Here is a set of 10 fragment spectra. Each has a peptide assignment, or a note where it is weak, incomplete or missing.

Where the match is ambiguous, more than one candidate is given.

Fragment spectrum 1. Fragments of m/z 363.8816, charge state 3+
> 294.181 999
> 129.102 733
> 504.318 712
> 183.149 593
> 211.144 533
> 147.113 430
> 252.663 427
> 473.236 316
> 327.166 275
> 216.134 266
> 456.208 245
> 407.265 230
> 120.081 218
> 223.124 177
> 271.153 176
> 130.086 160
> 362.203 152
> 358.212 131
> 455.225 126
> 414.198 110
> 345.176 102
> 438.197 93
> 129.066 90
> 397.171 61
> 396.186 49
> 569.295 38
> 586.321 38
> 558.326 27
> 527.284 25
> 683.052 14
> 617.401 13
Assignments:
| m/z | ion |
|---|---|
| 147.113 | y1 +K |
| 294.181 | y2 +F |
| 407.265 | y3 +I |
| 504.318 | y4 +P |
| 252.663 | y4(2+) |
| 617.401 | y5 +L |
| 216.134 | b2 +SK |
| 345.176 | b3 +E |
| 473.236 | b4 +Q |
| 586.321 | b5 +L |
| 129.102 | y1-H2O |
| 130.086 | y1-NH3 |
| 327.166 | b3-H2O |
| 455.225 | b4-H2O |
| 456.208 | b4-NH3 |
| 569.295 | b5-NH3 |
| 558.326 | a5 |
| 183.149 | LP-CO internal |
| 211.144 | LP internal |
| 358.212 | PIF internal |
| 120.081 | imm F |
Proposed peptide: SKEQLPIFK (99%)

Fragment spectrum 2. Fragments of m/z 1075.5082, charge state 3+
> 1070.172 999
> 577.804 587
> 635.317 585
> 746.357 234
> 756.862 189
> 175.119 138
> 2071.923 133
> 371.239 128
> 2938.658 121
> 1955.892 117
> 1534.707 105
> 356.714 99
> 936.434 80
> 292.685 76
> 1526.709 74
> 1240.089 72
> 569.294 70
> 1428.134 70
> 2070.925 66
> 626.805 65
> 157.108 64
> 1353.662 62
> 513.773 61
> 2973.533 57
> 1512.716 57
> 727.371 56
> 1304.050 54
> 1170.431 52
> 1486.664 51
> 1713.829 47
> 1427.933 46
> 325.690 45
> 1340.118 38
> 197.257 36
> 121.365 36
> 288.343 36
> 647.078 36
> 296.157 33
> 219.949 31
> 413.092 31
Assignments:
| m/z | ion |
|---|---|
| 175.119 | y1 +R |
| 371.239 | y3 +PV |
| 292.685 | y5(2+) +GR |
| 356.714 | y6(2+) +Q |
| 513.773 | y10(2+) |
| 577.804 | y11(2+) +Q |
| 635.317 | y12(2+) +N(deam) |
| 1512.716 | y15 +GAD |
| 756.862 | y15(2+) |
| 936.434 | y18(2+) +VME |
| 1240.089 | y24(2+) |
| 1534.707 | y29(2+) |
| 746.357 | b6 |
| 1353.662 | b12 |
| 1955.892 | b18 |
| 2070.925 | b19 +N(deam) |
| 157.108 | y1-H2O |
| 569.294 | y11-NH3(2+) |
| 626.805 | y12-NH3(2+) |
| 2071.923 | b19+i |
Proposed peptide: RPQYSNPPVQGEVMEGADN(deam)QGAGEQGRPVR (90%)

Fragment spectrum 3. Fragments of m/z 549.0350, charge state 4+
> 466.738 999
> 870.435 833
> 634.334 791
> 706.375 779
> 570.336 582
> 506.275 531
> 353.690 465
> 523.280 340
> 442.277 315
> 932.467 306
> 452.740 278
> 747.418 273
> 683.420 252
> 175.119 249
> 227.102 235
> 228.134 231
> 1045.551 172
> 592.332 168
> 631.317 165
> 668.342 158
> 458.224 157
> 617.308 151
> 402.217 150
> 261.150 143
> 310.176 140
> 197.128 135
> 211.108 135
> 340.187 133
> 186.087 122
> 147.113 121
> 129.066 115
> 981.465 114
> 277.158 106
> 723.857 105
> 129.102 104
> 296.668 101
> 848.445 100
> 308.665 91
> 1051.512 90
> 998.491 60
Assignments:
| m/z | ion |
|---|---|
| 175.119 | y1 +R |
| 506.275 | y4 +AM(ox)L |
| 634.334 | y5 +Q |
| 747.418 | y6 +I |
| 261.150 | b4(2+) |
| 592.332 | b5 +A |
| 296.668 | b5(2+) |
| 706.375 | b6 +N |
| 353.690 | b6(2+) |
| 402.217 | b7(2+) +P |
| 932.467 | b8 +E |
| 466.738 | b8(2+) |
| 1045.551 | b9 +L |
| 523.280 | b9(2+) |
| 631.317 | b11(2+) +TD |
| 723.857 | b13(2+) +GQ |
| 617.308 | y5-NH3 |
| 458.224 | b8-NH3(2+) |
| 129.102 | a1 |
Proposed peptide: (fo)-KIHNANPELTDGQIQAM(ox)LR (65%)

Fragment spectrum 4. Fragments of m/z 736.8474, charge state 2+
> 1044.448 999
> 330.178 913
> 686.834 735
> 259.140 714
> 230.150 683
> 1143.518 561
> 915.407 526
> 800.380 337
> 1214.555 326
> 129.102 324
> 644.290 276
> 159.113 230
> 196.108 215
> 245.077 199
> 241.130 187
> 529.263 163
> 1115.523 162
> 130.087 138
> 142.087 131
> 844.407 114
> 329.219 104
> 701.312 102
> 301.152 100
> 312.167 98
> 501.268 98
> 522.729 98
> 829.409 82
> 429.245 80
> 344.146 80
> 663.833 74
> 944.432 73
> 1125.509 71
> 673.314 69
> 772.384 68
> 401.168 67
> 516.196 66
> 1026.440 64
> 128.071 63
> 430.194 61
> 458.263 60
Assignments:
| m/z | ion |
|---|---|
| 772.384 | y7 |
| 829.409 | y8 +G |
| 944.432 | y9 +D |
| 301.152 | b3 +KDG |
| 529.263 | b5 +DL |
| 644.290 | b6 +D |
| 701.312 | b7 +G |
| 501.268 | a5 |
| 673.314 | a7 |
Proposed peptide: KDGDLDGYAATFSL (65%)

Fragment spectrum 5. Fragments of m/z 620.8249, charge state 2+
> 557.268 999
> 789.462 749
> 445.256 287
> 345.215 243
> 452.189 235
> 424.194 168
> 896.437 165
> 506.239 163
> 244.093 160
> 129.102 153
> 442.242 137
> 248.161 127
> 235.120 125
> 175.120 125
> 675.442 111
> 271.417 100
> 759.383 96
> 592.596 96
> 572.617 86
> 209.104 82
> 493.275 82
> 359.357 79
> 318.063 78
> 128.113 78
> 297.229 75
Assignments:
| m/z | ion |
|---|---|
| 248.161 | y2 +TK |
| 345.215 | y3 +P |
| 789.462 | y7 |
| 244.093 | b2 +DQ |
| 452.189 | b4 +AH |
| 759.383 | b7 +PPI |
| 896.437 | b8 +H |
| 129.102 | y1-H2O |
| 424.194 | a4 |
| 445.256 | HPPI internal |
Proposed peptide: DQAHPPIHPTK (99%)

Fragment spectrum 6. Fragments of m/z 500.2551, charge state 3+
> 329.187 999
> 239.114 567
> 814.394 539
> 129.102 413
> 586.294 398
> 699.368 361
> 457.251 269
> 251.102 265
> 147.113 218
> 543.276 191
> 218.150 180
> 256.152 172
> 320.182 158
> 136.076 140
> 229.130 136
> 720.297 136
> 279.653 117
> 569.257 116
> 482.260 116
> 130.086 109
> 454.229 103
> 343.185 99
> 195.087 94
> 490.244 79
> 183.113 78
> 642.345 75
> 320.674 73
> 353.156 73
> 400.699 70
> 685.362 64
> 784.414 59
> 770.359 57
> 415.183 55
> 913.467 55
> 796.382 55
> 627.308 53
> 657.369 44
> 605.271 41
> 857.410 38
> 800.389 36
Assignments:
| m/z | ion |
|---|---|
| 147.113 | y1 +K |
| 218.150 | y2 +A |
| 543.276 | y5 +D(-h2o)EV |
| 642.345 | y6 +V |
| 699.368 | y7 +G |
| 814.394 | y8 +D |
| 913.467 | y9 +V |
| 457.251 | b4 |
| 229.130 | b4(2+) |
| 586.294 | b5 +E |
| 685.362 | b6 +V |
| 343.185 | b6(2+) |
| 800.389 | b7 +D |
| 400.699 | b7(2+) |
| 857.410 | b8 +G |
| 129.102 | y1-H2O |
| 130.086 | y1-NH3 |
| 796.382 | y8-H2O |
| 657.369 | a6 |
Proposed peptide: RKGDEVDGVD(-h2o)EVAK (50%) / RKGDEVDGVDE(-h2o)VAK (35%)
Too few site-determining ions to place the modification firmly.

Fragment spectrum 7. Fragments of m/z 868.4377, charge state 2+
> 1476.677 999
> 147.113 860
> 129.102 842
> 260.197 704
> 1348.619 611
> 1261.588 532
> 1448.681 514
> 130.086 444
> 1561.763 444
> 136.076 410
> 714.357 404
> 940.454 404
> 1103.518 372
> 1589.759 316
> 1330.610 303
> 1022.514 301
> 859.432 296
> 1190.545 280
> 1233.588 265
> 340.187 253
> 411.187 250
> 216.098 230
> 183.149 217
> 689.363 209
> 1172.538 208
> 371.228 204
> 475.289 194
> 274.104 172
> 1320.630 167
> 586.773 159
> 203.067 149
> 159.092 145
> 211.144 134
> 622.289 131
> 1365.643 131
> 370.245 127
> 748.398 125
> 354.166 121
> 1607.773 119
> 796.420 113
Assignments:
| m/z | ion |
|---|---|
| 147.113 | y1 +K |
| 260.197 | y2 +L |
| 475.289 | y4 +SQ |
| 796.420 | y7 +YSA |
| 1022.514 | y9 +PE |
| 748.398 | y13(2+) |
| 354.166 | b3 +EE(-h2o)L |
| 411.187 | b4 +G |
| 714.357 | b6 +FR |
| 940.454 | b8 +PE |
| 1103.518 | b9 +Y |
| 1190.545 | b10 +S |
| 1261.588 | b11 +A |
| 1348.619 | b12 +S |
| 1476.677 | b13 +Q |
| 1589.759 | b14 +L |
| 129.102 | y1-H2O |
| 130.086 | y1-NH3 |
| 370.245 | y3-H2O |
| 371.228 | y3-NH3 |
| 1172.538 | b10-H2O |
| 586.773 | b10-H2O(2+) |
| 622.289 | b11-H2O(2+) |
| 1330.610 | b12-H2O |
| 1233.588 | a11 |
| 1320.630 | a12 |
| 1448.681 | a13 |
| 1561.763 | a14 |
| 859.432 | p-H2O(2+) |
| 216.098 | SQ internal |
| 136.076 | imm Y |
Proposed peptide: EE(-h2o)LGFRPEYSASQLK (45%) / E(-h2o)ELGFRPEYSASQLK (45%)
Too few site-determining ions to place the modification firmly.

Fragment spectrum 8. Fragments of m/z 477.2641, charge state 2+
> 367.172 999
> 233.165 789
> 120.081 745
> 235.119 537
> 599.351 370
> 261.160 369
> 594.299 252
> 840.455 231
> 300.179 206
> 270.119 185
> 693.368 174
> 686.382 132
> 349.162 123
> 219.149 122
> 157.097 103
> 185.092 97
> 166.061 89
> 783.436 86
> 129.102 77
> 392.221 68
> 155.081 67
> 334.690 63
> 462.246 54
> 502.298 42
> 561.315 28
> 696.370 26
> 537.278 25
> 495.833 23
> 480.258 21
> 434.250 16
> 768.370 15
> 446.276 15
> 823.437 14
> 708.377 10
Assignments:
| m/z | ion |
|---|---|
| 270.119 | y2 +HN |
| 367.172 | y3 +P |
| 480.258 | y4 +I |
| 537.278 | y5 +G |
| 594.299 | y6 +G |
| 693.368 | y7 +V |
| 261.160 | b2 +IF |
| 349.162 | y3-H2O |
| 462.246 | y4-H2O |
| 233.165 | a2 |
| 129.102 | VG-CO internal |
| 157.097 | VG internal |
| 235.119 | PH internal |
| 120.081 | imm F |
Proposed peptide: IFVGGIPHN (99%)

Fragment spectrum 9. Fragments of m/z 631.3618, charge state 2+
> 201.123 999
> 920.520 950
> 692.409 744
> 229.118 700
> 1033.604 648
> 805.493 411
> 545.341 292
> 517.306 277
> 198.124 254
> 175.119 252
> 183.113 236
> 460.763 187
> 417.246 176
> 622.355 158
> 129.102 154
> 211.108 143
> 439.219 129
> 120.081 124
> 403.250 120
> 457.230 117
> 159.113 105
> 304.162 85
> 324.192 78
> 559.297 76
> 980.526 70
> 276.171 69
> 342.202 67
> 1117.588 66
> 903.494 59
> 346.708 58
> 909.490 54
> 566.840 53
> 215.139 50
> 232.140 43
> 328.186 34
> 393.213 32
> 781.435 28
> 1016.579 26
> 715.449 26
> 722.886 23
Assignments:
| m/z | ion |
|---|---|
| 175.119 | y1 +R |
| 304.162 | y2 +E |
| 417.246 | y3 +I |
| 545.341 | y4 +K |
| 692.409 | y5 +F |
| 346.708 | y5(2+) |
| 805.493 | y6 +I |
| 403.250 | y6(2+) |
| 920.520 | y7 +D |
| 460.763 | y7(2+) |
| 1033.604 | y8 +I |
| 517.306 | y8(2+) |
| 566.840 | y9(2+) +V |
| 229.118 | b2 +EV |
| 342.202 | b3 +I |
| 457.230 | b4 +D |
| 903.494 | y7-NH3 |
| 1016.579 | y8-NH3 |
| 211.108 | b2-H2O |
| 324.192 | b3-H2O |
| 439.219 | b4-H2O |
| 201.123 | a2 |
| 622.355 | p-H2O(2+) |
| 276.171 | FK internal |
| 328.186 | VID internal |
| 120.081 | imm F |
Proposed peptide: EVIDIFKIER (99%)

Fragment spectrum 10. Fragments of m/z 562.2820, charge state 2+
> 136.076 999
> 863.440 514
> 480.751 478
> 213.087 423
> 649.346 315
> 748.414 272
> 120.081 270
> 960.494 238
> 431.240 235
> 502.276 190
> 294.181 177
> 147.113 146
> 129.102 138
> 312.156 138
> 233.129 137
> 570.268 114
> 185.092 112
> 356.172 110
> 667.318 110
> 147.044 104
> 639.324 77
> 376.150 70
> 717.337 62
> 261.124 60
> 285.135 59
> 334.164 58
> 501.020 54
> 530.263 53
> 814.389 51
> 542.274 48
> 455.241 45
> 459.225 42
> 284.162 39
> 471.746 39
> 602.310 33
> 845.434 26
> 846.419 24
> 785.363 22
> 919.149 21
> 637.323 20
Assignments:
| m/z | ion |
|---|---|
| 147.113 | y1 +K |
| 294.181 | y2 +F |
| 431.240 | y3 +H |
| 502.276 | y4 +A |
| 649.346 | y5 +F |
| 748.414 | y6 +V |
| 863.440 | y7 +D |
| 960.494 | y8 +P |
| 480.751 | y8(2+) |
| 261.124 | b2 +YP |
| 376.150 | b3 +D |
| 129.102 | y1-H2O |
| 845.434 | y7-H2O |
| 846.419 | y7-NH3 |
| 471.746 | y8-H2O(2+) |
| 233.129 | a2 |
| 185.092 | PD-CO internal |
| 213.087 | PD internal |
| 285.135 | HF internal |
| 312.156 | PDV internal |
| 356.172 | FAH internal |
| 455.241 | VFAH internal |
| 459.225 | PDVF internal |
| 530.263 | PDVFA internal |
| 667.318 | PDVFAH internal |
| 120.081 | imm F |
| 136.076 | imm Y |
Proposed peptide: YPDVFAHFK (99%)

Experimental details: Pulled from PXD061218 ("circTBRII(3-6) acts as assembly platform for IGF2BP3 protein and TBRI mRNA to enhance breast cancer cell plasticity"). Sample source (organism): Homo sapiens. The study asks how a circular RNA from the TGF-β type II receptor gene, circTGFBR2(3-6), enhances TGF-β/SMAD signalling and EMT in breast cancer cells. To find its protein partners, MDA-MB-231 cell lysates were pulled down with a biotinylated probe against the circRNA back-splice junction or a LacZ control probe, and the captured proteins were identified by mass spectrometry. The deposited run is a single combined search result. The sample: strain: MDA-MB-231; material: cell lysate; extract: RNA pull-down with biotinylated antisense probe, on-bead tryptic digest. The enzyme used for digestion was trypsin. Acquisition details: instrument Orbitrap Exploris 480, fragmentation HCD.